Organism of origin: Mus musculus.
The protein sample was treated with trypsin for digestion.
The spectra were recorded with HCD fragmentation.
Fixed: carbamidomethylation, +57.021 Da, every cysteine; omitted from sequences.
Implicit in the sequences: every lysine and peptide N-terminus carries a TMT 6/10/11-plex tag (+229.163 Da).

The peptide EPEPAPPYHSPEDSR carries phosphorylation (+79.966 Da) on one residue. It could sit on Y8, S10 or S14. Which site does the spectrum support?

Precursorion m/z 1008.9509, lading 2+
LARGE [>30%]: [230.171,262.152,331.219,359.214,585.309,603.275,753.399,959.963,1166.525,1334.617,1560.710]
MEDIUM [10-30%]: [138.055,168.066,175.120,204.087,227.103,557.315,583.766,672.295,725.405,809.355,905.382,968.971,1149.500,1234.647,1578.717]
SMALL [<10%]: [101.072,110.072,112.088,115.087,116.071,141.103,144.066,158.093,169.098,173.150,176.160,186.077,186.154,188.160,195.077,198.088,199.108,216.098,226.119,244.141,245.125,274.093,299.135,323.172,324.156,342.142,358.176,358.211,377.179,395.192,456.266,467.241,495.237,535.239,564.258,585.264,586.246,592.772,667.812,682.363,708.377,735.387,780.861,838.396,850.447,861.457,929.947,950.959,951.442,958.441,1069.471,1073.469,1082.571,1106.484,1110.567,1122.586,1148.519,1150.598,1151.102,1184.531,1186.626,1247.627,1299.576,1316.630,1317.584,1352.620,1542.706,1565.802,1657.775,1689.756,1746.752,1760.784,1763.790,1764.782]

The observation of b8 at 1110.567 and b9 at 1247.627 is consistent with S10 and inconsistent with Y8. Fits S10, not S14: y2 at 262.152, y3 at 377.179 and y5 at 603.275. S10 is the site: EPEPAPPYHS[+79.9663]PEDSR.

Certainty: 0.99
Fragment annotation: 175.120 (y1), 262.152 (y2), 377.179 (y3), 603.275 (y5), 359.214 (b1), 456.266 (b2), 585.309 (b3), 682.363 (b4), 753.399 (b5), 850.447 (b6), 1110.567 (b8), 1247.627 (b9), 158.093 (y1-NH3), 244.141 (y2-H2O), 245.125 (y2-NH3), 585.264 (y5-H2O), 586.246 (y5-NH3), 672.295 (y6-H3PO4), 809.355 (y7-H3PO4), 1069.471 (y9-H3PO4), 535.239 (y9-H3PO4++), 1166.525 (y10-H3PO4), 583.766 (y10-H3PO4++), 1334.617 (y12-H3PO4), 667.812 (y12-H3PO4++), 1560.710 (y14-H3PO4), 780.861 (y14-H3PO4++), 735.387 (b5-H2O), 1657.775 (b13-H3PO4), 331.219 (a1), 557.315 (a3), 725.405 (a5), 1082.571 (a8), 959.963 (precursor-H3PO4++), 141.103 (int. PA-CO), 169.098 (int. PA), 199.108 (int. PE-CO), 227.103 (int. PE), 324.156 (int. PEP), 358.176 (int. PPY), 395.192 (int. PEPA), 495.237 (int. PPYH), 110.072 (immonium H), 112.088 (immonium R-NH3), 230.171 (cleaved tag)